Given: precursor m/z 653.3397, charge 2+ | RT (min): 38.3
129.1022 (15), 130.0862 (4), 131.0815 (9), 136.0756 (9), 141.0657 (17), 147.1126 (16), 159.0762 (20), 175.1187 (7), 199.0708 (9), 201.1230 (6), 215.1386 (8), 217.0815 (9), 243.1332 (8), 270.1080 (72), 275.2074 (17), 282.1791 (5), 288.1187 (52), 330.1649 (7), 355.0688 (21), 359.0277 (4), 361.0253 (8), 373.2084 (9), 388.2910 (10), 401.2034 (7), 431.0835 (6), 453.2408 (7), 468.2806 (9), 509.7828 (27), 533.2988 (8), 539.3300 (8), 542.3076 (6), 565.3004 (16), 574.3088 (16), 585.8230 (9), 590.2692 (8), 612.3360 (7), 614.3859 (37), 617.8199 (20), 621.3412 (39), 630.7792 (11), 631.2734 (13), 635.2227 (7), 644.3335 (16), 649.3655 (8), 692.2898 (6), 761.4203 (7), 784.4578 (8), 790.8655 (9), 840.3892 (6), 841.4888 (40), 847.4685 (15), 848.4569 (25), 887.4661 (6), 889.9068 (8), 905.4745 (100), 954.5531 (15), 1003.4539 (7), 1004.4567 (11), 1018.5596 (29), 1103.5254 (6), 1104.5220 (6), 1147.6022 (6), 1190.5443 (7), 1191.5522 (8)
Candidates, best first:
1. ASELGSM[Oxidation]PELKK	high
Modified residues: oxidation on M7 | Chemical formula: C55H96N14O20S | Calculated mass: 1304.6646 Da | Precursor error: +0.2 ppm | Backbone bonds with an ion: 10 of 11 | Source protein: Leucine--tRNA ligase, cytoplasmic (LARS1, Q9P2J5) | Protein positions: 973-984 | Taxon: Homo sapiens
Peak labels: y8 905.4745, b3-H2O 270.1080, b3 288.1187, precursor-CH4SO²⁺ 621.3412, y5 614.3859, y9 1018.5596, y9²⁺ 509.7828, y7 848.4569, b2 159.0762, y11²⁺ 617.8199, b2-H2O 141.0657, y2 275.2074, y10²⁺ 574.3088, y10-H2O²⁺ 565.3004, precursor-H2O²⁺ 644.3335, y1 147.1126, y1-H2O 129.1022, y3 388.2910, a2 131.0815, int. PELK 468.2806, int. SE-H2O 199.0708, a4 373.2084, y11-CH4SO²⁺ 585.8230, int. SE 217.0815, y7-CH4SO 784.4578, int. EL 243.1332, int. EL-CO 215.1386, b4 401.2034, y8²⁺ 453.2408, int. SEL 330.1649, y6 761.4203, y10 1147.6022, y8-H2O 887.4661, b7 692.2898, y10-CH4SO²⁺ 542.3076, y1-NH3 130.0862

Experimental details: This sample is of Homo sapiens origin. Fragmentation type: HCD.